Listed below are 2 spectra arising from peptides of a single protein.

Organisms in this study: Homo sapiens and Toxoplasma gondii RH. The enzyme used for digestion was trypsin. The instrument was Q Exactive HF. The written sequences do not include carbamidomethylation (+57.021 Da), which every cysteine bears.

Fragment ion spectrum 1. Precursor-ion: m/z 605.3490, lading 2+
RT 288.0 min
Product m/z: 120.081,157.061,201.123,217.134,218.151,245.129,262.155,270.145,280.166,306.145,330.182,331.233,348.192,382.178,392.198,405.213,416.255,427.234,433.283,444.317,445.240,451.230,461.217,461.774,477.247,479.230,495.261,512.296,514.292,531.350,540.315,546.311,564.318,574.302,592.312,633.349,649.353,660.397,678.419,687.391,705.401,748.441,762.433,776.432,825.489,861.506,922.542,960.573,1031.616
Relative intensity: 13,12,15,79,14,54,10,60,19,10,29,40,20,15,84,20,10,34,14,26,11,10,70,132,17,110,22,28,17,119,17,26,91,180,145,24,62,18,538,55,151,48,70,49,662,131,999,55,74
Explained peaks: y2 218.151, y3 331.233, y4 444.317, y5 531.350, y6 678.419, y7 825.489, y8 922.542, y8++ 461.774, y2-NH3 201.123, b2-H2O 157.061, b3-H2O 270.145, internal-PF-CO 217.134, internal-PF 245.129, internal-FSL-H2O 330.182, internal-FSL 348.192, internal-FFS 382.178, internal-PFF 392.198, internal-PFFS 479.230, internal-FFSL 495.261, internal-PFFSL 592.312, internal-PFFSLL 705.401, Imm-F 120.081
Suggested sequence: SSLPFFSLLAK, probability 99%
Likely also present: TNCVATLPVTVSFAVVLHHVTR (4+, m/z 606.08): y4 512.296, y5 649.353, y6 762.433, y7 861.506, y8 960.573, y9 1031.616

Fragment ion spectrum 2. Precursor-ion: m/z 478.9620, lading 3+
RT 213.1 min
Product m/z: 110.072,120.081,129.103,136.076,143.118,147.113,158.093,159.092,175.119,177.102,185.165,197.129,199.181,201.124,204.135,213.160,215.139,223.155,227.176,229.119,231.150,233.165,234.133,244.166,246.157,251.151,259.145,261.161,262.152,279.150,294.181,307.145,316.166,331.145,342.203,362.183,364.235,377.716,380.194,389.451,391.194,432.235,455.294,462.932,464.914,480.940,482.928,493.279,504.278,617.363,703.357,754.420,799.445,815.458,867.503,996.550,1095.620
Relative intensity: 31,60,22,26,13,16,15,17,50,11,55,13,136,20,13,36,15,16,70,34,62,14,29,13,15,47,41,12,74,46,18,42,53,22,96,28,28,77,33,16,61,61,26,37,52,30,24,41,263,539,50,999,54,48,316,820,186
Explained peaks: y1 175.119, y2 262.152, y3 391.194, y4 504.278, y5 617.363, y6 754.420, y6++ 377.716, y7 867.503, y8 996.550, y9 1095.620, b2 227.176, y1-NH3 158.093, a2 199.181, internal-LV-CO 185.165, internal-VE-CO 201.124, internal-LV 213.160, internal-IH-CO 223.155, internal-VE 229.119, internal-IH 251.151, internal-LVE 342.203, internal-EIH-H2O 362.183, internal-IHL 364.235, internal-EIH 380.194, internal-EIHL 493.279, Imm-H 110.072
Suggested sequence: LLLVEIHLIESR, probability 99%

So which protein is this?
PCI domain-containing protein (BN1205_068740, B9PN16, Toxoplasma gondii).

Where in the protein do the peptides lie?
SSLPFFSLLAK (111-121), LLLVEIHLIESR (203-214).

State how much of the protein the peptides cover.
That is 23 of 506 residues, so 5%.